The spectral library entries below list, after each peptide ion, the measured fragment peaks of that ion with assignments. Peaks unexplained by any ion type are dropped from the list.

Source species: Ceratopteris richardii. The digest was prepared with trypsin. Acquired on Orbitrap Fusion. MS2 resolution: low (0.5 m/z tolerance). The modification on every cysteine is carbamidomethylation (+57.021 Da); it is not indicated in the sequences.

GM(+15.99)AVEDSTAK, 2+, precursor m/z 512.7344
177.10: 5 <a2>, 205.02: 21 <b2>, 218.08: 5 <y2>, 275.95: 30 <b3>, 319.07: 10 <y3>,
347.10: 24 <a4>, 357.02: 7 <b4-H2O>, 375.09: 30 <b4>, 406.35: 8 <y4>, 521.29: 19 <y5>,
650.15: 100 <y6>, 651.33: 13 <y6+i>, 706.09: 6 <b7>, 749.30: 72 <y7>, 750.28: 19 <y7+i>,
807.35: 5 <b8>, 820.35: 98 <y8>, 821.32: 44 <y8+i>, 860.40: 4 <b9-H2O>, 878.29: 8 <b9>
Assignment confidence: secure

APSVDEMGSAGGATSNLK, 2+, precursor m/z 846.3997
690.12: 26 <y7>, 702.27: 32 <a7>, 719.11: 18 <y15^2>, 747.33: 77 <y8>, 811.09: 39 <y17^2>,
818.43: 46 <y9>, 905.32: 19 <y10>, 927.39: 18 <b10-H2O>, 945.17: 17 <b10>, 962.18: 100 <y11>,
963.34: 26 <y11+i>, 1093.35: 58 <y12>, 1222.40: 18 <y13>, 1418.50: 19 <y15-H2O>
Assignment confidence: secure

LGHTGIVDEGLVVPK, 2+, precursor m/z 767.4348
579.27: 12 <b6>, 660.24: 10 <b7-H2O>, 678.22: 8 <b7>, 682.40: 52 <y13^2>, 741.29: 16 <y7>,
758.45: 100 <precursor-H2O^2>, 856.24: 10 <y8>, 955.35: 22 <y9>, 956.37: 14 <y9+i>, 979.22: 34 <b10>,
980.22: 18 <b10+i>, 1107.41: 10 <y11-H2O>, 1125.35: 19 <y11>, 1126.31: 16 <y11+i>, 1191.34: 12 <b12>,
1192.34: 8 <b12+i>, 1226.43: 14 <y12>, 1227.43: 13 <y12+i>, 1272.41: 13 <b13-H2O>, 1290.37: 38 <b13>,
1291.36: 31 <b13+i>
Assignment confidence: secure

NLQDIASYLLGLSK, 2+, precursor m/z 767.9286
404.21: 44 <y4>, 471.20: 31 <b4>, 567.27: 26 <b5-NH3>, 584.27: 30 <b5>, 630.45: 27 <y6>,
742.31: 25 <b7>, 759.00: 89 <precursor-H2O^2>, 793.54: 36 <y7>, 880.58: 99 <y8>, 881.53: 32 <y8+i>,
951.54: 100 <y9>, 1001.47: 17 <b9-NH3>, 1179.68: 50 <y11>, 1284.59: 19 <b12-NH3>, 1307.68: 48 <y12>
Assignment confidence: secure